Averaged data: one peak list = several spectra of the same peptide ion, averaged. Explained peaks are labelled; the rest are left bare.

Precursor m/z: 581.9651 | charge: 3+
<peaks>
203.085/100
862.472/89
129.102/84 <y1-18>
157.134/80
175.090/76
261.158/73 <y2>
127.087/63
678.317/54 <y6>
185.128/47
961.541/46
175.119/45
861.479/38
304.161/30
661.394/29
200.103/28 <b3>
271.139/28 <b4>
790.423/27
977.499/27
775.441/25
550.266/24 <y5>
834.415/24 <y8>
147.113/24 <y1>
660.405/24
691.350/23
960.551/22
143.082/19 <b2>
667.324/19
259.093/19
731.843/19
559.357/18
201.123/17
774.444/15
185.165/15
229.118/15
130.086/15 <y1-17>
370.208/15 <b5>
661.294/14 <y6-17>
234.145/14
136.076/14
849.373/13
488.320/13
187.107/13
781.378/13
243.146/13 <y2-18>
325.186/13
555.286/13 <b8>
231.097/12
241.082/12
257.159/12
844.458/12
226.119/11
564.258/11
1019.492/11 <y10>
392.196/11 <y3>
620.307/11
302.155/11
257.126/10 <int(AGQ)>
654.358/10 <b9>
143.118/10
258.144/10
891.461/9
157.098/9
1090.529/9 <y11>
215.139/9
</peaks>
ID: AAGAVAGGVAGQGVQSAMNK
Assignment confidence: secure
PTMs: none
Formula: C71H122N24O25S
Share of listed intensity explained: 29%
Backbone bonds with an ion: 13 of 19
Protein: Outer membrane lipoprotein SlyB (slyB, P0A905)
Taxon: Escherichia coli

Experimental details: Sample source (organism): Escherichia coli. Fragment ions were generated by HCD.